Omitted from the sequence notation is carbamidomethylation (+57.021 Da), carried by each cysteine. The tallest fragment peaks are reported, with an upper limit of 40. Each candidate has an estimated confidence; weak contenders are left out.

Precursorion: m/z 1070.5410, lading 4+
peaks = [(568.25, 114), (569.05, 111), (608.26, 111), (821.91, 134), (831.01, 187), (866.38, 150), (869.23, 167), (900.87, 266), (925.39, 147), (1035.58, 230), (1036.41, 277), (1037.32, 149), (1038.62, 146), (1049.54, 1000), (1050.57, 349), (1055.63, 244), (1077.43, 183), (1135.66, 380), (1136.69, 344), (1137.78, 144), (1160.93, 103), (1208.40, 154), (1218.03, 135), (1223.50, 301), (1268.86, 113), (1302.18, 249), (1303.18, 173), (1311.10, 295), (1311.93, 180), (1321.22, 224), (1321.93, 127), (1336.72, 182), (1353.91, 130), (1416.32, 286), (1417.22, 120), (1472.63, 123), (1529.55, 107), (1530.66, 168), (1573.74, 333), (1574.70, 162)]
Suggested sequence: unassigned
Observed mass: 4278.135 Da

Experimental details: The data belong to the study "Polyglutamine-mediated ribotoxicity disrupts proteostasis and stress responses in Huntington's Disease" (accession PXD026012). The study covers Homo sapiens and Mus musculus. Proteins were subjected to digestion with trypsin. Fragment m/z values are accurate only to about 0.5.